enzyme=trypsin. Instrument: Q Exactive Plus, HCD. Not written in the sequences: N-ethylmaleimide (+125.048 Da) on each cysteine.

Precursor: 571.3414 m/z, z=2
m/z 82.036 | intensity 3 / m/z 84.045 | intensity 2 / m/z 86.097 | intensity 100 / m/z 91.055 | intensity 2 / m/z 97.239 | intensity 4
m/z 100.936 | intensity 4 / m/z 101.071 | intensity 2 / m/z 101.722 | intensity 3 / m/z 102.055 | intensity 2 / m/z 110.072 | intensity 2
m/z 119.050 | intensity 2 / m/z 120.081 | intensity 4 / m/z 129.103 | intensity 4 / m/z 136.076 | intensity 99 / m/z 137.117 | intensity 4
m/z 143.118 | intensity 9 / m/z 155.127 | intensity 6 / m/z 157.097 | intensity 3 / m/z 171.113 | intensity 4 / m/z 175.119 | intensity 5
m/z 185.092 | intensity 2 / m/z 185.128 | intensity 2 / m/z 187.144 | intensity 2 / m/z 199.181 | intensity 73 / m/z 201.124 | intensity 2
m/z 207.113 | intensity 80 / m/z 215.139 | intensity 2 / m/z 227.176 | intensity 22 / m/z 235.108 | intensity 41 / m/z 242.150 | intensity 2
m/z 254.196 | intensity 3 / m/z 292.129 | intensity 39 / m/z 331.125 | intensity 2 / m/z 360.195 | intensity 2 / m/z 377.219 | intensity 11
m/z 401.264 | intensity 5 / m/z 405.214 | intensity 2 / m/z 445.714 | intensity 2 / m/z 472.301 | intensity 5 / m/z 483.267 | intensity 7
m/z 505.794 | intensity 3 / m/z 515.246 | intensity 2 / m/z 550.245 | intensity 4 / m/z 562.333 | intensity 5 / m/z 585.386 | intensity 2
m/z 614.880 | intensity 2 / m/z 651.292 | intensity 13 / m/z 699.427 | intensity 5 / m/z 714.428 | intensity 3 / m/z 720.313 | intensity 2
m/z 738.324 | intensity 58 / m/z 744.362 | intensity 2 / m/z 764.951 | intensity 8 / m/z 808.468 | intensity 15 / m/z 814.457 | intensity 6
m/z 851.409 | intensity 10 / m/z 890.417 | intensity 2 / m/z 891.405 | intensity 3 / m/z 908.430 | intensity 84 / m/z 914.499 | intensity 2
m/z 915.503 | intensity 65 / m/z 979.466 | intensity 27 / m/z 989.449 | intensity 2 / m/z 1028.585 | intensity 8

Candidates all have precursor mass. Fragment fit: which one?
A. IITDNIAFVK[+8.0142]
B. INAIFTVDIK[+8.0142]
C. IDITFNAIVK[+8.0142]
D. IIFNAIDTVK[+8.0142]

Answer: A (IITDNIAFVK[+8.0142]).

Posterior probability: 0.99
Annotation: 86.097 [imm L/I], 120.081 [imm F], 137.117 [y1-H2O], 155.127 [y1], 199.181 [a2], 227.176 [b2], 254.196 [y2], 331.125 [internal-TDN], 401.264 [y3], 472.301 [y4], 505.794 [y9-H2O++], 562.333 [prec-H2O++], 585.386 [y5], 699.427 [y6], 814.457 [y7], 915.503 [y8], 1028.585 [y9]